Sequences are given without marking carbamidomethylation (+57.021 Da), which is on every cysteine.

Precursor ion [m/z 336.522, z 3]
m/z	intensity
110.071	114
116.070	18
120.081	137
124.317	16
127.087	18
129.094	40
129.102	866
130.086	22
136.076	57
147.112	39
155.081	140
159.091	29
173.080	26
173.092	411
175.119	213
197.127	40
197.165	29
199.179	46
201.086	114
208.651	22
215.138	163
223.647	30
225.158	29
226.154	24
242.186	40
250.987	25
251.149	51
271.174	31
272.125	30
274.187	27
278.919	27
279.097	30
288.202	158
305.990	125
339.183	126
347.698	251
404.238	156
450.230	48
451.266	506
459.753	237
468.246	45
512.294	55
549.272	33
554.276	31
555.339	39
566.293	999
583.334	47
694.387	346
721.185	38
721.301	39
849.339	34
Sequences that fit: {"AELKDYLR": "99%"}
PTMs: none
Chemical formula: C45H74N12O14
Intensity explained: 60%
Taxon: Homo sapiens
Residues whose order the peaks leave open: A1-E2
Explained peaks:
110.071	114	?
116.070	18	?
120.081	137	?
124.317	16	?
127.087	18	?
129.094	40	?
129.102	866	?
130.086	22	?
136.076	57	Imm-Y
147.112	39	?
155.081	140	?
159.091	29	?
173.080	26	?
173.092	411	a2
175.119	213	y1
197.127	40	?
197.165	29	?
199.179	46	?
201.086	114	b2
208.651	22	?
215.138	163	?
223.647	30	?
225.158	29	?
226.154	24	?
242.186	40	internal-LK
250.987	25	?
251.149	51	?
271.174	31	y2-NH3
272.125	30	?
274.187	27	?
278.919	27	?
279.097	30	internal-DY
288.202	158	y2
305.990	125	?
339.183	126	y5-NH3²⁺
347.698	251	y5²⁺
404.238	156	y6²⁺
450.230	48	?
451.266	506	y3
459.753	237	y7-H2O²⁺
468.246	45	?
512.294	55	?
549.272	33	y4-NH3
554.276	31	?
555.339	39	?
566.293	999	y4
583.334	47	?
694.387	346	y5
721.185	38	?
721.301	39	?
849.339	34	?

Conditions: Sampled organism(s): Homo sapiens. Protein digestion was performed with trypsin. Ions fragmented via HCD.